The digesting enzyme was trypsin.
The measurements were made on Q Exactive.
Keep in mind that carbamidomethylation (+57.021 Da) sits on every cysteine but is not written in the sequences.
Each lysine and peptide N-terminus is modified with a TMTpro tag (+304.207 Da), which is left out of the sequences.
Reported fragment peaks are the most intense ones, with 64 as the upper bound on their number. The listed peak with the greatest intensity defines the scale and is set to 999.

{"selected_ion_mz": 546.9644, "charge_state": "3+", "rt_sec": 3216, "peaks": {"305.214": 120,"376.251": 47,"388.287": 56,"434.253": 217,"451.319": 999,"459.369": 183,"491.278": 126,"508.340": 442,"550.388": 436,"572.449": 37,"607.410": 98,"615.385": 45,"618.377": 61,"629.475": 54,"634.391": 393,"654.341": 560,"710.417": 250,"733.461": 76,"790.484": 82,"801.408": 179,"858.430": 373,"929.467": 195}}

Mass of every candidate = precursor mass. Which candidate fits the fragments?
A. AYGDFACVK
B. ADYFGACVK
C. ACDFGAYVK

B
Matched b and y fragment ions: 6 for A, 9 for B and 3 for C.

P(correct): 0.99
Identified fragments:
ion	m/z
y1	451.319
b3	654.341
y2	550.388
b5	858.430
y3	710.417
b6	929.467
b4	801.408
b2	491.278
intact tag	305.214
b1	376.251